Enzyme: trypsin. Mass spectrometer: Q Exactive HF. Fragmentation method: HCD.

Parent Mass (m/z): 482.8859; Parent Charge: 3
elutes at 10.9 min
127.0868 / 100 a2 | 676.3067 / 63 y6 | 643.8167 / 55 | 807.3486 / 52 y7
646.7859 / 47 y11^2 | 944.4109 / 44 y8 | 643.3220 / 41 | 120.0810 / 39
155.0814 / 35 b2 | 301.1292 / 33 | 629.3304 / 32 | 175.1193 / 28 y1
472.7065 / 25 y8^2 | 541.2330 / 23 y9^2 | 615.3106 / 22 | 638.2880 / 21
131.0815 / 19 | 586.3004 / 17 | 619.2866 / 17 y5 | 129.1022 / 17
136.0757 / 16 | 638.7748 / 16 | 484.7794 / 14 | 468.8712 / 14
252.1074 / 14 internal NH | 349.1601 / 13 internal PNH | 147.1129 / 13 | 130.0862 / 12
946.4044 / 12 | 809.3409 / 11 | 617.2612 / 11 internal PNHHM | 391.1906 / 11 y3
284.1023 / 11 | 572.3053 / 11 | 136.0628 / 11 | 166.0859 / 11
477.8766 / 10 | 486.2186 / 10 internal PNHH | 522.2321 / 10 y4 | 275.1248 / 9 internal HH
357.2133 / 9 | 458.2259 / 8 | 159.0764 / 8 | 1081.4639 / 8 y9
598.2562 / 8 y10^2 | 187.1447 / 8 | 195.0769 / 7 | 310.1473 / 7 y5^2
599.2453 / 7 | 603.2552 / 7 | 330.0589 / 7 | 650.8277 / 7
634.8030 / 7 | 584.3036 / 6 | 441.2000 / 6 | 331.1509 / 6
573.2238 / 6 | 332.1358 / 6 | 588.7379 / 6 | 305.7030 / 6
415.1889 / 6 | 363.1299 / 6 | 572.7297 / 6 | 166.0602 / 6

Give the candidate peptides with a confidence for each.
1. GPPNHHMGPMSER [secure]

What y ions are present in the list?
y1, y3, y4, y5, y6, y7, y8, y9, y10 and y11.

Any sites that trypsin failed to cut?
No missed cleavages.